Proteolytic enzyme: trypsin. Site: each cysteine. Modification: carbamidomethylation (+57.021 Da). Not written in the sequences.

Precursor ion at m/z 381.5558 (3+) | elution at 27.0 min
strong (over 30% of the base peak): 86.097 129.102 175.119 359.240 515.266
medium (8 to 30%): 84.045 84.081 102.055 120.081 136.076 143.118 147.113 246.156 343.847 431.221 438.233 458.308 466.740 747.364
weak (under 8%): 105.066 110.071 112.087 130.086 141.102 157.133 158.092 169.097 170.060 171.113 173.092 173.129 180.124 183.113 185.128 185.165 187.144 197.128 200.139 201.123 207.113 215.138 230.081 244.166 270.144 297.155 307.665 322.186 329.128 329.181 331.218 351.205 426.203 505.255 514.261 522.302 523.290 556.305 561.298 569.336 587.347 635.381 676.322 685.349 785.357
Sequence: IKENAEVLAR (98%)
Modifications: none | Matched intensity: 42% | Bond coverage: 5 of 9 | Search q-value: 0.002 | Observed mass: 1141.646 Da
Peak identities:
- y1, 175.119
- y2, 246.156
- y3, 359.240
- y3²⁺, 180.124
- y4, 458.308
- y5, 587.347
- b5, 556.305
- b6, 685.349
- y1-NH3, 158.092
- y5-H2O, 569.336
- b5-NH3²⁺, 270.144
- imm E-H2O, 84.045
- imm K-NH3, 84.081
- imm L/I, 86.097
- imm E, 102.055
- imm R-NH3, 112.087